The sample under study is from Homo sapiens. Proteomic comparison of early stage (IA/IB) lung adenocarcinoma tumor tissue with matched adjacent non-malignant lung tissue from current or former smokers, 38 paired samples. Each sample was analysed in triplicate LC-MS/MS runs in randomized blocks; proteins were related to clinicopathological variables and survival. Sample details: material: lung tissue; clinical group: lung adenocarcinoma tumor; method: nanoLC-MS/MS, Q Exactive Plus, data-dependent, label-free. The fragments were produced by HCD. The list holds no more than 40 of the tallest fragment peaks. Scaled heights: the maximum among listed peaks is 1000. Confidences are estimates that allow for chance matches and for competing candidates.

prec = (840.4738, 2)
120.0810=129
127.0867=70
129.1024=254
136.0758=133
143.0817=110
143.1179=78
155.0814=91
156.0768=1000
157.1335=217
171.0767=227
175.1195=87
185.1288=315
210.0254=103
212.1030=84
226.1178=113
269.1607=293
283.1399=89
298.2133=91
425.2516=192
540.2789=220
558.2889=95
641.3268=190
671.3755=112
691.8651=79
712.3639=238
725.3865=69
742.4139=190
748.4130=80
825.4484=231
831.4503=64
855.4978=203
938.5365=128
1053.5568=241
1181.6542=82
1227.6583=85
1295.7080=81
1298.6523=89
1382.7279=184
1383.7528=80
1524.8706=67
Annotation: 156.0768 (y1 +H) | 269.1607 (y2 +I) | 425.2516 (y4 +GV) | 540.2789 (y5 +N[Deamidated]) | 641.3268 (y6 +T) | 712.3639 (y7 +A) | 825.4484 (y8 +L) | 938.5365 (y9 +I) | 1053.5568 (y10 +D) | 1181.6542 (y11 +K) | 1295.7080 (y12 +N) | 1382.7279 (y13 +S) | 691.8651 (y13^2) | 748.4130 (y14^2 +I) | 185.1288 (b2 +AI) | 298.2133 (b3 +I) | 742.4139 (b7) | 855.4978 (b8 +I) | 1524.8706 (b15) | 725.3865 (b7-NH3) | 157.1335 (a2)
Candidate: AIISNKDILATN[Deamidated]GVIH
Conf.: 0.99
Modified residues: deamidation on N12 | Chemical formula: C74H126N20O24 | Theoretical neutral mass: 1678.9254 Da | Precursor error: +4.6 ppm | Intensity explained: 68% | Taxon: Homo sapiens | Precursor neutral mass: 1678.933 Da | Residues whose order the peaks leave open: A1-I2, G13-V14